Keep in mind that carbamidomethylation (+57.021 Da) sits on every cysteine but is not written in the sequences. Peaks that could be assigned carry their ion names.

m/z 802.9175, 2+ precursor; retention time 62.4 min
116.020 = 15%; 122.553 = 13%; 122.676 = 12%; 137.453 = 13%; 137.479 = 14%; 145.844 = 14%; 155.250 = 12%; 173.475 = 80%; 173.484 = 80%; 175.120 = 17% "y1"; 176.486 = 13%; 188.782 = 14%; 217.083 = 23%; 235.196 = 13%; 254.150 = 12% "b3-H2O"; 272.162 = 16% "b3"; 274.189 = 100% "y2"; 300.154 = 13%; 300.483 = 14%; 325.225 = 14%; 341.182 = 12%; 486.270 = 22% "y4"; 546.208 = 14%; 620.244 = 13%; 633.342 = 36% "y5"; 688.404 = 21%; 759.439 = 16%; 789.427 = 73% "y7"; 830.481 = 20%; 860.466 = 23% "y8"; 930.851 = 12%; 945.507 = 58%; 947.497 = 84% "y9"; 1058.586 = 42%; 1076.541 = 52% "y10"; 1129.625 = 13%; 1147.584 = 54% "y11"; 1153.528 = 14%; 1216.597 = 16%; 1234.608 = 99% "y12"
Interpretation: IGTVSAESAGVFPDVR (confident, 99%)
Formula: C70H113N19O24
Mass error: -0.1 ppm
Matched intensity: 49%
Bonds covered: 11 of 15
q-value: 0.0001
Source protein: Lipoprotein, putative (DVU_0609, Q72EG9)
Residues: 114-129
Taxon: Nitratidesulfovibrio vulgaris
Neutral mass: 1603.820 Da
Order not fixed by the main ion series: I1-T3, G10-V11, P13-D14
Probably mixed in: TDEEALDAALVTAER (2+, m/z 802.39): b2 217.083, b5 546.208, y6 688.404, y7 759.439, y8 830.481, y9 945.507, y10 1058.586, y11 1129.625

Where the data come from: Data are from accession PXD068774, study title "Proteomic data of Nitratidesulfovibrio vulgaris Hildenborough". The sample was taken from Nitratidesulfovibrio vulgaris str. Hildenborough. The sample: strain: Hildenborough DSM 644; material: whole cell pellet; treatment: no sulfamethoxazole; dose: 0 µM; medium: hydrogen, acetate, sulfate; time: day 31, late stationary phase; extract: tryptic digest of crude extract. Enzyme: trypsin. Note that the data were acquired on Orbitrap Fusion with HCD fragmentation.